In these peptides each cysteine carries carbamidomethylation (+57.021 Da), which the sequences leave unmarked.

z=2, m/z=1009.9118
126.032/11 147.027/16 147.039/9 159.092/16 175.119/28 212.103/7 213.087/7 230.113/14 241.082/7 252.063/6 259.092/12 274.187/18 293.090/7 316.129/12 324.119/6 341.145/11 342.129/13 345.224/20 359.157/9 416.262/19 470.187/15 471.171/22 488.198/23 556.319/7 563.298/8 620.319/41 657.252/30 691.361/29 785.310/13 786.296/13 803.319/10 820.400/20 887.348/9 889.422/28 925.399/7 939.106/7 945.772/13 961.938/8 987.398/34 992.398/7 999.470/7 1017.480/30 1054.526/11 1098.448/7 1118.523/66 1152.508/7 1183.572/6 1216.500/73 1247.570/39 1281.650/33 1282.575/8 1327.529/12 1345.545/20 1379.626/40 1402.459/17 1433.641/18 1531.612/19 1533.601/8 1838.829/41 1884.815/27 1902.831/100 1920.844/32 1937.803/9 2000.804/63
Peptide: QTEEWETQS[Phospho]EAGM[Oxidation]AAVR
Probability: 99%
Lower-ranked matches: n/a
Modifications: phosphorylation on S9 and oxidation on M13 | Chemical formula: C79H124N23O35PS | Monoisotopic mass: 2017.8089 Da | Backbone bonds with an ion: 14 of 16 | From protein: Rootletin-like coiled-coil domain-containing protein (A0A913X998) | Protein positions: 466-482 | Order not shown by the fragments: Q1-T2, T7-Q8
Annotated peaks: imm(W) = 159.09; y1 = 175.12; b2-18 = 212.10; b2-17 = 213.09; b2 = 230.11; int. EE-18 = 241.08; int. EE = 259.09; y2 = 274.19; int. EW = 316.13; b3-18 = 341.15; b3-17 = 342.13; y3 = 345.22; b3 = 359.16; y4 = 416.26; b4-18 = 470.19; b4-17 = 471.17; b4 = 488.20; y6-64 = 556.32; y5 = 563.30; y6 = 620.32; b5-17 = 657.25; y7 = 691.36; b6-18 = 785.31; b6-17 = 786.30; b6 = 803.32; y8 = 820.40; b7-17 = 887.35; y9-98 = 889.42; y9 = 987.40; y10-98 = 1017.48; y11-98 = 1118.52; y11-64 = 1152.51; y11 = 1216.50; y12-98 = 1247.57; y12-18 = 1327.53; y12 = 1345.55; y13-98 = 1433.64; y13 = 1531.61

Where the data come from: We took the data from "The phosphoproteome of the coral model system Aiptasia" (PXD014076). The sample originates from Exaiptasia diaphana. Conditions of this sample: material: whole anemones; extract: TiO2 phosphopeptide enrichment after high pH fractionation. Peptides were generated by digestion with trypsin. Fragments with a clear isotope pattern were recalculated as singly charged ions.